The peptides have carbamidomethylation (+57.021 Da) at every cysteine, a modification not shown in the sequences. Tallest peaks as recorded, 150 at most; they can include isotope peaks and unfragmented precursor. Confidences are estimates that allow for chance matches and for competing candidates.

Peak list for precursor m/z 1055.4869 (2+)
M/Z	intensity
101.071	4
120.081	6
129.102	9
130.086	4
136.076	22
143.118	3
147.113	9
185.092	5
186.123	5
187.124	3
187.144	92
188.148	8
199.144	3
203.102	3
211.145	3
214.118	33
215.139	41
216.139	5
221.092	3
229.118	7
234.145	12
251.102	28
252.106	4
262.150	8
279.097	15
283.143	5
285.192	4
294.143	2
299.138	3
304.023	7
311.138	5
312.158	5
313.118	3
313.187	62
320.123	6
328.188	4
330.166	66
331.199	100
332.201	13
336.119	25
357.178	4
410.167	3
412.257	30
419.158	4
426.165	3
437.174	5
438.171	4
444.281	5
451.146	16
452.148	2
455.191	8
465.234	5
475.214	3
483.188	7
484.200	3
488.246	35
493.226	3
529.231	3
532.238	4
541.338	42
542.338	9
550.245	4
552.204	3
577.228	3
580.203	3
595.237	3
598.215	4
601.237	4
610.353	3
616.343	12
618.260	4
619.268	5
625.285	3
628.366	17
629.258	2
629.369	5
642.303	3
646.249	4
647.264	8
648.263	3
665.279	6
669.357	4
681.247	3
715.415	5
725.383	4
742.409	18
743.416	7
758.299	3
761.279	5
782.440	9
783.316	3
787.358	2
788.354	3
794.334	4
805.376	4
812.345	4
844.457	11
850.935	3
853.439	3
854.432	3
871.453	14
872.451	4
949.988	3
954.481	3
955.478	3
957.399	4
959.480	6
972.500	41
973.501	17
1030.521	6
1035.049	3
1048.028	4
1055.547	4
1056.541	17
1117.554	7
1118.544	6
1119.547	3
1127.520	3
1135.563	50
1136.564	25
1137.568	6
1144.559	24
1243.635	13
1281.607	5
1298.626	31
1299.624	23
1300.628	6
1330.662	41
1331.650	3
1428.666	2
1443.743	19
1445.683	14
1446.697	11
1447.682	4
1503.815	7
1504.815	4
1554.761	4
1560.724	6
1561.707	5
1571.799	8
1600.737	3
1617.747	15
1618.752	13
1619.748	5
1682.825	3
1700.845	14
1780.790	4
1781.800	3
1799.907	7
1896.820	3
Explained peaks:
immonium F: 120.081
y1-18: 129.102
y1-17: 130.086
immonium Y: 136.076
y1: 147.113
SP internal: 185.092
a2: 187.144
a2 13C: 188.148
PL internal: 211.145
b2: 215.139
YG internal: 221.092
LD internal: 229.118
y2: 234.145
DY-28 internal: 251.102
DY-28 internal 13C: 252.106
DY internal: 279.097
FY-28 internal: 283.143
NSP internal: 299.138
FY internal: 311.138
b3-18: 312.158
y3-18: 313.187
GDF internal: 320.123
b3: 330.166
y3: 331.199
y3 13C: 332.201
DYG internal: 336.119
DFY internal: 426.165
y4: 444.281
DYGD internal: 451.146
DYGD internal 13C: 452.148
a4: 465.234
b4-18: 475.214
YGDF internal: 483.188
b4: 493.226
b5-18: 532.238
y5: 541.338
y5 13C: 542.338
b5: 550.245
y6-18: 610.353
y6: 628.366
y6 13C: 629.369
b6-18: 647.264
b6-18 13C: 648.263
b6: 665.279
y7-17: 725.383
y7: 742.409
y7 13C: 743.416
b7-18: 794.334
b7: 812.345
y8-18: 853.439
y8-17: 854.432
y8: 871.453
y8 13C: 872.451
y9-18: 954.481
y9-17: 955.478
b8-18: 957.399
y9: 972.500
y9 13C: 973.501
y10-18: 1117.554
y10-17: 1118.544
y10-17 13C: 1119.547
y10: 1135.563
y10 13C: 1136.564
y10 13C2: 1137.568
y11-17: 1281.607
y11: 1298.626
y11 13C: 1299.624
y11 13C2: 1300.628
y12-17: 1428.666
y12: 1445.683
y12 13C: 1446.697
y13: 1560.724
y14: 1617.747
y14 13C: 1618.752
y14 13C2: 1619.748
Peptide call: TLDYGDFYYTENSPLPSK (very high)
Modified residues: none | Calculated monoisotopic mass: 2108.9579 Da | Error: +0.7 ppm | Share of listed intensity explained: 68% | Bond coverage: 16 of 17 | Measured neutral mass: 2108.959 Da | Stretches of unproven order: T1-L2

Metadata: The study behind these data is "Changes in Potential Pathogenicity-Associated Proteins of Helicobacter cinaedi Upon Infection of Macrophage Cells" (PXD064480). The specimen is from Helicobacter cinaedi CCUG 18818 = ATCC BAA-847. Experimental condition: strain: ATCC BAA-847. Proteolytic enzyme: trypsin. Recorded on Q Exactive HF.